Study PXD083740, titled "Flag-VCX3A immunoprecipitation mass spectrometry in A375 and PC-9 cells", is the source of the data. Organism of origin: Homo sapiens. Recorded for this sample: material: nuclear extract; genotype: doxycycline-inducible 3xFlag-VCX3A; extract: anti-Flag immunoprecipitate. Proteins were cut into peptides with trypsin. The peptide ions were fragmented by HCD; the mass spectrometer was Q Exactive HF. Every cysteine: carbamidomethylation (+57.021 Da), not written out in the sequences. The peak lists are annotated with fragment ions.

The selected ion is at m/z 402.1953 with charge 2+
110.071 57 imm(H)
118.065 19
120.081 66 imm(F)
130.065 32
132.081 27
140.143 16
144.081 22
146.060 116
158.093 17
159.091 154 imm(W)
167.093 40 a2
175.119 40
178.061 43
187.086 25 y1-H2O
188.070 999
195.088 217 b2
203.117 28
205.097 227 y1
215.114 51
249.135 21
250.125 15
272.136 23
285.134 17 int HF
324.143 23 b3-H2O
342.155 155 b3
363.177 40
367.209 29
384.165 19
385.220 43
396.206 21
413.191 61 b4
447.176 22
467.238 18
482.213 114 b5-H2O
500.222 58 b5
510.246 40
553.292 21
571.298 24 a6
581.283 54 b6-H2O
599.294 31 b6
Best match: GHFASVW
Est. probability: 98%
Runners-up: none in contention
Calculated monoisotopic mass: 802.3762 Da
Share of listed intensity explained: 43%
Backbone bonds with an ion: 5 of 6
From protein: Aspartyl/asparaginyl beta-hydroxylase (ASPH, Q12797)
Protein's organism: Homo sapiens
Precursor neutral mass: 802.376 Da